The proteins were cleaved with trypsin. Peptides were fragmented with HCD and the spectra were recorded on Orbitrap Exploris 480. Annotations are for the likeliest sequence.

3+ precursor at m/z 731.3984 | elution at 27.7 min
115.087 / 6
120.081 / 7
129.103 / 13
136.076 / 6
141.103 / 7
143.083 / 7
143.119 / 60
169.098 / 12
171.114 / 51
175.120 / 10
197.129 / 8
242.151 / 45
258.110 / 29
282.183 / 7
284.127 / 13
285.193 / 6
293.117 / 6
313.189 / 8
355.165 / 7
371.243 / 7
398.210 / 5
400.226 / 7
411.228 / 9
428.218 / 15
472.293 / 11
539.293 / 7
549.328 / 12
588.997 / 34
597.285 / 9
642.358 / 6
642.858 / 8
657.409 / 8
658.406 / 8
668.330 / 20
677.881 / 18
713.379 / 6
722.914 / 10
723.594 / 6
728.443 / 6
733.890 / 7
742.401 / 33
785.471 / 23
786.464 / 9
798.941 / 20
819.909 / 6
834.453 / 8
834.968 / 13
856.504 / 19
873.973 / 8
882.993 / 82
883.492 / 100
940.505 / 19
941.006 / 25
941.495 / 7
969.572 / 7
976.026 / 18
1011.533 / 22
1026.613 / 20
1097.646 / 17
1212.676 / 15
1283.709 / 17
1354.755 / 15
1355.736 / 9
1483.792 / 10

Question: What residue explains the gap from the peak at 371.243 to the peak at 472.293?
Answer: Gap 101.050: threonine (T), residue mass 101.048.

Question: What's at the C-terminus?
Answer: R (arginine).

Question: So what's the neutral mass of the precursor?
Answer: Neutral mass: 2191.173 Da; formula: (m/z − 1.00728) × 3.

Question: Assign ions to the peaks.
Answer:
175.120 → y_1 +R
371.243 → y_3 +PV
472.293 → y_4 +T
657.409 → y_6 +GK
728.443 → y_7 +A
785.471 → y_8 +G
856.504 → y_9 +A
1026.613 → y_11 +GL
1097.646 → y_12 +A
549.328 → y_12(2+)
1212.676 → y_13 +D
1283.709 → y_14 +A
642.358 → y_14(2+)
1354.755 → y_15 +A
677.881 → y_15(2+)
1483.792 → y_16 +E
742.401 → y_16(2+)
798.941 → y_17(2+) +L
834.453 → y_18(2+) +A
882.993 → y_19(2+) +P
940.505 → y_20(2+) +D
976.026 → y_21(2+) +A
1011.533 → y_22(2+) +A
171.114 → b_2 +GI
242.151 → b_3 +A
313.189 → b_4 +A
428.218 → b_5 +D
733.890 → y_16-NH3(2+)
873.973 → y_19-H2O(2+)
143.119 → a_2
285.193 → a_4
115.087 → int AA-CO
141.103 → int PA-CO
143.083 → int AA
169.098 → int PA
197.129 → int PV
258.110 → int AAD
282.183 → int PAL
284.127 → int ADP
355.165 → int AADP
411.228 → int PALE
642.858 → y_14(2+) iso1
883.492 → y_19(2+) iso1
941.006 → y_20(2+) iso1

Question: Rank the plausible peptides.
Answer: GIAADPALEAADAGLAGAGKTPVR
Assignment confidence: 99%

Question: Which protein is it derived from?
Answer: Copper-translocating P-type ATPase (C3Y92_05165, A0A4P6HJM1, Solidesulfovibrio carbinolicus), residues 606 to 629.

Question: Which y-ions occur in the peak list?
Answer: y1, y3, y4, y6, y7, y8, y9, y11, y12, y13, y14, y15, y16, y17, y18, y19, y20, y21 and y22.